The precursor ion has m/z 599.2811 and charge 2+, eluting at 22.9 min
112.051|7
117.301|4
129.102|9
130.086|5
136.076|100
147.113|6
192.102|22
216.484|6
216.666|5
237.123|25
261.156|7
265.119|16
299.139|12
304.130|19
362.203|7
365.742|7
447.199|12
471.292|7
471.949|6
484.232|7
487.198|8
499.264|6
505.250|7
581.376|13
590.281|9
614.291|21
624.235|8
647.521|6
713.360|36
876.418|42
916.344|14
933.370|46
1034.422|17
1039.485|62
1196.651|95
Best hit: GTYYVDHTNK
Estimated confidence: almost certain, 99%
Not ruled out: none close
Calculated mass: 1196.5462 Da
Share of listed intensity explained: 59%
Cleavages seen: 8 of 9
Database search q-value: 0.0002
Source protein: Protein salvador homolog 1 (SAV1, Q9H4B6)
Observed mass: 1196.548 Da
Fragment assignments:
129.102 y1-H2O
130.086 y1-NH3
136.076 immonium Y
147.113 y1
237.123 TY-CO internal
261.156 y2
265.119 TY internal
299.139 y5-NH3 2+
304.130 b3-H2O
362.203 y3
499.264 y4
590.281 precursor-H2O 2+
614.291 y5
713.360 y6
876.418 y7
1034.422 b9-NH3
1039.485 y8

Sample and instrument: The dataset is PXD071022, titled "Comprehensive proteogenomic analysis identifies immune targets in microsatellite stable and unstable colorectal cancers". Origin (species): Homo sapiens. Conditions of this sample: material: primary tumor tissue (colon); clinical group: gastrointestinal stromal tumor; extract: HLA class I peptides (W6/32 immunoprecipitation). The analysis was done without digesting the sample with a protease. Mass spectrometer used: Orbitrap Ascend.